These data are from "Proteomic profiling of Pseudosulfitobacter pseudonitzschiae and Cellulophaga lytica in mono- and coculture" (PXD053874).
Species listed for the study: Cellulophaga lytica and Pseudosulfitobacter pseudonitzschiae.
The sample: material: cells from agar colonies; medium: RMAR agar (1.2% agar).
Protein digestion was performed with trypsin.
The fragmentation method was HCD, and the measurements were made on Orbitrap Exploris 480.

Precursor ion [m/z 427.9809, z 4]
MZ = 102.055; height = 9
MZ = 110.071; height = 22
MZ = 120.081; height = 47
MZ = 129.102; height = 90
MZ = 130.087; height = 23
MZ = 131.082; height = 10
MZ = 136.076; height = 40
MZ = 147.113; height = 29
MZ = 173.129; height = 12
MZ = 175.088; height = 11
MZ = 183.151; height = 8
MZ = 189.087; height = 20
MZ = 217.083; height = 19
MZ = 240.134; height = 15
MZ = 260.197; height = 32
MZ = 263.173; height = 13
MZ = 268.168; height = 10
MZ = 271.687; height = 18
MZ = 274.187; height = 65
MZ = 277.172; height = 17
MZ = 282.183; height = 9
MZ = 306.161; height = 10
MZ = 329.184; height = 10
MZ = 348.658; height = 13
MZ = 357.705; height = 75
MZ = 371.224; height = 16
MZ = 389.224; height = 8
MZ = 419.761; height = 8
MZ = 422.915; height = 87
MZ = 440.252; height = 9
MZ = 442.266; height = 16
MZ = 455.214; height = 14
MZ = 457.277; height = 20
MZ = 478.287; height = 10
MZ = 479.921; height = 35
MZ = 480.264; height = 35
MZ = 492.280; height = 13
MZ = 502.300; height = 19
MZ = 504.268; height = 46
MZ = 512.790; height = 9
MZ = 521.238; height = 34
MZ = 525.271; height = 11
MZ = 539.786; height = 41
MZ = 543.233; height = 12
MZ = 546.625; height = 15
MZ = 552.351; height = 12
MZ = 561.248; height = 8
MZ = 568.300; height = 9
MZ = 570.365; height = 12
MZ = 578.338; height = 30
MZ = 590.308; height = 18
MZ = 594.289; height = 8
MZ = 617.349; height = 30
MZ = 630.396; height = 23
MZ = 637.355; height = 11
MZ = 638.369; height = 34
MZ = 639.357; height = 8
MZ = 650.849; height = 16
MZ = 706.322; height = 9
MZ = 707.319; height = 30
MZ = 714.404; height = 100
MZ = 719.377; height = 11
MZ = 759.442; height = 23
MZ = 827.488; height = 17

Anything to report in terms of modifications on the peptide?
No, nothing to report.

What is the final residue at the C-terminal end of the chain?
Arginine (R)

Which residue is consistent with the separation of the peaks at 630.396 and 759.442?
Gap of 129.046 observed, consistent with residue mass 129.043 for glutamate (E).

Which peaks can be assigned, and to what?
274.187	y2
479.921	y12^3
630.396	y5
759.442	y6
110.071	H immonium
502.300	y4
650.849	y11^2
546.625	y14^3
492.280	y8-NH3^2
719.377	y12^2
131.082	a2
102.055	E immonium

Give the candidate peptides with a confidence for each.
ASLHNADQIEKLDVR (confidence 99%)
Likely interfering peptide: KAEKLPLDELK/3 at m/z 428.59, with y1 147.113, y2 260.197, b3 329.184, b4 457.277, y4 504.268, b5 570.365, y5 617.349, y6 714.404, y7 827.488